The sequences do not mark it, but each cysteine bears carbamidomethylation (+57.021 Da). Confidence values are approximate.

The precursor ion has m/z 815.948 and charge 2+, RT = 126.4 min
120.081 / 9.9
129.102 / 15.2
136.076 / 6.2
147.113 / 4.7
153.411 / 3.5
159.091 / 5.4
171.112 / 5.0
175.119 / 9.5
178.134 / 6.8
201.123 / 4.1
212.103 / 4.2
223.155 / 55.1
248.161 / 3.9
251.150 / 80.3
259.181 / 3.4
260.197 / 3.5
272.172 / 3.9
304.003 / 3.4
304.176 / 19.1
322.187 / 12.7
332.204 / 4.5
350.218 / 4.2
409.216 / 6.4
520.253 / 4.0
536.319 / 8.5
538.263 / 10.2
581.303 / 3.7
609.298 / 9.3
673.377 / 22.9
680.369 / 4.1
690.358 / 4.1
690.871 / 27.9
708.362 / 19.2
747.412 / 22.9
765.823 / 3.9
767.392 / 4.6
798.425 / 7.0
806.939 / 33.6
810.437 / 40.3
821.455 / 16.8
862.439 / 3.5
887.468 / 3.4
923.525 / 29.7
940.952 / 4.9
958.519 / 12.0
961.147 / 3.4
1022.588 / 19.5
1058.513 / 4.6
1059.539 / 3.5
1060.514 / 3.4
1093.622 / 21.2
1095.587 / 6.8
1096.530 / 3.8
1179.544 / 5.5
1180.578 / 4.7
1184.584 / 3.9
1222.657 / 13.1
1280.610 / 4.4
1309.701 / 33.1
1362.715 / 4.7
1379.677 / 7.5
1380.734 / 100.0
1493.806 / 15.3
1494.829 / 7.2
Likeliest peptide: HLASEAVIHHTLFR
Confidence in the match: very high
Close rivals: none close
Modifications: none; Monoisotopic mass: 1629.8740 Da; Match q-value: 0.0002; Protein: Adenylyl-sulfate reductase subunit alpha (aprA, A0A9E4N5I0); Residues: 557-570; Neutral mass: 1629.881 Da
Marked peaks: imm(F) at 120.081, int AV at 171.112, y1+ at 175.119, a2+ at 223.155, b2+ at 251.150, b3-H2O+ at 304.176, b3+ at 322.187, int VIH at 350.218, b4+ at 409.216, b5-H2O+ at 520.253, y4+ at 536.319, b5+ at 538.263, a6+ at 581.303, b6+ at 609.298, y5+ at 673.377, a7+ at 680.369, b7-H2O+ at 690.358, y12++ at 690.871, b7+ at 708.362, y13++ at 747.412, parent-H2O++ at 806.939, y6+ at 810.437, b8+ at 821.455, y7+ at 923.525, b9+ at 958.519, y8+ at 1022.588, y9+ at 1093.622, y10+ at 1222.657, b12+ at 1309.701, y12-H2O+ at 1362.715, y12+ at 1380.734, y13+ at 1493.806

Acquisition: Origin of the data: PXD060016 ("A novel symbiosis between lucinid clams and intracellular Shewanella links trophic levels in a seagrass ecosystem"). Sample conditions: organism: Loripes orbiculatus with symbionts (Candidatus Thiodiazotropha taylori, Shewanella sp.); material: gill tissue; setting: intertidal seagrass sediment. Digestion was done with trypsin. For these measurements the instrument was Q Exactive HF and fragmentation was done by HCD.